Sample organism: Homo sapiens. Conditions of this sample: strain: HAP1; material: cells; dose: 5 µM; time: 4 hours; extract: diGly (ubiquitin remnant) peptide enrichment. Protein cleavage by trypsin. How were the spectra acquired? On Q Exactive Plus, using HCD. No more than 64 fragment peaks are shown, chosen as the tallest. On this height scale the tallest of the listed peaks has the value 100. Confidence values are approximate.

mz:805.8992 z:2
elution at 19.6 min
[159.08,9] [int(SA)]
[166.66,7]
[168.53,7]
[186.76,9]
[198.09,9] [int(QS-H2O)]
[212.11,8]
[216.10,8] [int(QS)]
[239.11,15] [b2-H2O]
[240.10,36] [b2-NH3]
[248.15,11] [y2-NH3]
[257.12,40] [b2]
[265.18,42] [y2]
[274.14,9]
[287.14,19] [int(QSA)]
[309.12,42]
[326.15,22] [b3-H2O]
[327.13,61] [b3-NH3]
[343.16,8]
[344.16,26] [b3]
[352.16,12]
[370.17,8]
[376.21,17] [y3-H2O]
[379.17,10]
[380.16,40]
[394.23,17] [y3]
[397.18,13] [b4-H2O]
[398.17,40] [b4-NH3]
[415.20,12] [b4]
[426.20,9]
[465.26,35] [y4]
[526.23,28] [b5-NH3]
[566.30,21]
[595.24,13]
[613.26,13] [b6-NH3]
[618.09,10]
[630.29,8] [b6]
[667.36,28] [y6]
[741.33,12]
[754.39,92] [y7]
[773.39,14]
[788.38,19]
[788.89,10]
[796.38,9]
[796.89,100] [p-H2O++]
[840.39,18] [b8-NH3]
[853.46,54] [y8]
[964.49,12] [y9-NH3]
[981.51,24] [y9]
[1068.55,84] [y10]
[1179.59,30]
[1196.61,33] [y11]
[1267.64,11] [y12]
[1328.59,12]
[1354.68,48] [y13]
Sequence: QQSAQSQVSTTAENK[+4.0251]
Certainty: 99%
Theoretical neutral mass: 1609.7845 Da | Share of listed intensity explained: 76% | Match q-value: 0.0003 | Taxon: Homo sapiens | Neutral mass: 1609.784 Da